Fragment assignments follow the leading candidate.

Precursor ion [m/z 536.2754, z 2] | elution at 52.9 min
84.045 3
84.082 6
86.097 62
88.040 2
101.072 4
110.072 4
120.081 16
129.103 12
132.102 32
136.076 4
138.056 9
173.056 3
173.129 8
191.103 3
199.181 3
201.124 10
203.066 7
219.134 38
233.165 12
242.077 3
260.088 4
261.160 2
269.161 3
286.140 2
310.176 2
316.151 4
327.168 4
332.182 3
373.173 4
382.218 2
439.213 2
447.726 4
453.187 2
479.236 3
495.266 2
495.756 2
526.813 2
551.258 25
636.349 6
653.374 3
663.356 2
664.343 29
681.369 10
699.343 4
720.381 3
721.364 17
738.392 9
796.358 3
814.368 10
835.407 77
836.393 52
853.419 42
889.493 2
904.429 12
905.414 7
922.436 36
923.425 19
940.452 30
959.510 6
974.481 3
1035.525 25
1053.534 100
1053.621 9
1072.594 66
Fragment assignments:
mz,ion
84.045,immonium Q-NH3
86.097,immonium L/I
88.040,immonium D
101.072,a1
132.102,y1
173.056,GD internal
201.124,y2-H2O
203.066,DS internal
219.134,y2
242.077,GDS-H2O internal
260.088,GDS internal
286.140,LGD internal
316.151,y3-H2O
332.182,b6-H2O(2+)
373.173,y4-H2O
382.218,b3
479.236,b4-H2O
551.258,b5-NH3
653.374,a6
663.356,b6-H2O
664.343,b6-NH3
681.369,b6
720.381,b7-H2O
721.364,b7-NH3
738.392,b7
835.407,b8-H2O
836.393,b8-NH3
853.419,b8
922.436,b9-H2O
923.425,b9-NH3
940.452,b9
Top candidate: QPRDALGDSL, secure
PTMs: none | Monoisotopic mass: 1070.5356 Da | Error: +0.6 ppm | Backbone bonds with an ion: 5 of 9 | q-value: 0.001 | Species: Homo sapiens | Measured neutral mass: 1070.536 Da | Residues whose order the peaks leave open: Q1-R3, D4-L6

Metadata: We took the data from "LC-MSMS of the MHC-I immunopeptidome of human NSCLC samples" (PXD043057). The sample originates from Homo sapiens. Recorded for this sample: material: lung tumor tissue; clinical group: non-small cell lung carcinoma; extract: MHC class I immunoprecipitation (W6/32), eluted peptides. Protease: none. Instrument for these spectra: orbitrap.